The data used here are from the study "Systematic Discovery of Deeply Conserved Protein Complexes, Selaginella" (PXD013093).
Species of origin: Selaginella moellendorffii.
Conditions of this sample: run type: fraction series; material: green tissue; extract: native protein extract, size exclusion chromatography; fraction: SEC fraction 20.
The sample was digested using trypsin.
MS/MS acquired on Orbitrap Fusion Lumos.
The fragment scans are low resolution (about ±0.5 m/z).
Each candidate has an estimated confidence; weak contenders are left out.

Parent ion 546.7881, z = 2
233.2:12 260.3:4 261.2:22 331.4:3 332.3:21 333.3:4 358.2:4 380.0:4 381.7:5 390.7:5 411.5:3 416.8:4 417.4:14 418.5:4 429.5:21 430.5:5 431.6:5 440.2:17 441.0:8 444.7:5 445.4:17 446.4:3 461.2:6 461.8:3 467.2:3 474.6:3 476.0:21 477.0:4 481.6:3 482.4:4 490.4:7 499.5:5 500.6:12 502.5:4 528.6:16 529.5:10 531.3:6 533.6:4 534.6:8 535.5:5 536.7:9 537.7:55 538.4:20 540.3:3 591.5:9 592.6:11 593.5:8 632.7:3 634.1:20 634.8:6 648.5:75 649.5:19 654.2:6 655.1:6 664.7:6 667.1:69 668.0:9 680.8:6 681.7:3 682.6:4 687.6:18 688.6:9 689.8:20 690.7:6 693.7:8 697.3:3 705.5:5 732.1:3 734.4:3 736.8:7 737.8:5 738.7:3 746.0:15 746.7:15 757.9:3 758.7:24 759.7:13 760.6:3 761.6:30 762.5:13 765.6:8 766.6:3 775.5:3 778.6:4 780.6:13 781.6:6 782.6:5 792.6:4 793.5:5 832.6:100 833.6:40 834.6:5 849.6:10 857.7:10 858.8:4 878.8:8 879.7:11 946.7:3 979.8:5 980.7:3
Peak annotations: y6 591.5, y7 +G 648.5, y8 +I 761.6, y9 +A 832.6, b3 +IFA 332.3, b4 +I 445.4, b5 +G 502.5, b8 +DSA 775.5, a2 233.2, a4 417.4, y2 or b2 261.2, parent-H2O²⁺ 537.7, b4 13C 446.4, y7 13C 649.5, y8 13C 762.5, y9 13C 833.6
Top hit: IFAIGDSAGNK [firm, 99%]
Mods: none; Formula: C48H77N13O16; Precursor error: +0.5 ppm; Share of listed intensity explained: 39%; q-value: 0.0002; Stretches of unproven order: I1-F2, D6-A8, G9-K11